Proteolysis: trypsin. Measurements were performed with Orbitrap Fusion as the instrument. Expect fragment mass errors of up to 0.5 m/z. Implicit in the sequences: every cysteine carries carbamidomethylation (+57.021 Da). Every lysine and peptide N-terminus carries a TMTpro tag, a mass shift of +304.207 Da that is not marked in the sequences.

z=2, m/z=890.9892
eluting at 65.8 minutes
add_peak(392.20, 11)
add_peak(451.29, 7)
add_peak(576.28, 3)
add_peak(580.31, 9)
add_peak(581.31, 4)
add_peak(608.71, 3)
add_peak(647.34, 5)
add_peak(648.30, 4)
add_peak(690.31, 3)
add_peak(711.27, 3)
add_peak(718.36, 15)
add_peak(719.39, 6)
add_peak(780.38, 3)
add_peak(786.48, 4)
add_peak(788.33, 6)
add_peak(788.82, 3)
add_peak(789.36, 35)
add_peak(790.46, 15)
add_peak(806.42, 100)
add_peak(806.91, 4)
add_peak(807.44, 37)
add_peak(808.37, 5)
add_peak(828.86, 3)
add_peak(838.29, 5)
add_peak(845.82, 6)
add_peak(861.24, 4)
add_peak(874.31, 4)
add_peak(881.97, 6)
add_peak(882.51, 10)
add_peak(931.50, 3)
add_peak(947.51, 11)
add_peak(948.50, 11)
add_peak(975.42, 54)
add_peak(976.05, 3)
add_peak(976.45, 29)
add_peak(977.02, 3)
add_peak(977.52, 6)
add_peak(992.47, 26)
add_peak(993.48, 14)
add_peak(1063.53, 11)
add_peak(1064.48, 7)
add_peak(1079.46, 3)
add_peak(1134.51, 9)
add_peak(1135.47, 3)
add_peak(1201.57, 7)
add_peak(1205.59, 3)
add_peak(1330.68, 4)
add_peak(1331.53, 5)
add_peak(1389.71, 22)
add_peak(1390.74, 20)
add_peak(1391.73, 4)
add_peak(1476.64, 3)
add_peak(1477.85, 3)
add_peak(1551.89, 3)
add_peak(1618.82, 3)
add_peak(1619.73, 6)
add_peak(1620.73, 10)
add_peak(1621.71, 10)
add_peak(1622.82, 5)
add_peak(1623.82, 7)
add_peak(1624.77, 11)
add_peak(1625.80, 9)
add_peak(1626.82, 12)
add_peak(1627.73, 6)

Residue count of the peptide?
It contains 11 residues.

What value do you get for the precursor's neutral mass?
1779.964 Da; that is (m/z − 1.00728) times 2.

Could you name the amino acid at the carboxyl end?
It is lysine (K).

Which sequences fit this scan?
- SPSAAAWPEEK | 0.99

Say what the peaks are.
392.20 is b(1); 451.29 is y(1); 576.28 is b(3); 580.31 is y(2); 581.31 is y(2) M+1; 647.34 is b(4); 718.36 is b(5); 719.39 is b(5) M+1; 788.33 is y(4)-H2O; 789.36 is b(6); 790.46 is b(6) M+1; 806.42 is y(4); 881.97 is prec-H2O 2+; 947.51 is a(7); 975.42 is b(7); 992.47 is y(5); 993.48 is y(5) M+1; 1063.53 is y(6); 1064.48 is y(6) M+1; 1134.51 is y(7); 1135.47 is y(7) M+1; 1201.57 is b(9); 1205.59 is y(8); 1330.68 is b(10); 1389.71 is y(10); 1390.74 is y(10) M+1

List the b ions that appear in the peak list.
b1, b3, b4, b5, b6, b7, b9 and b10.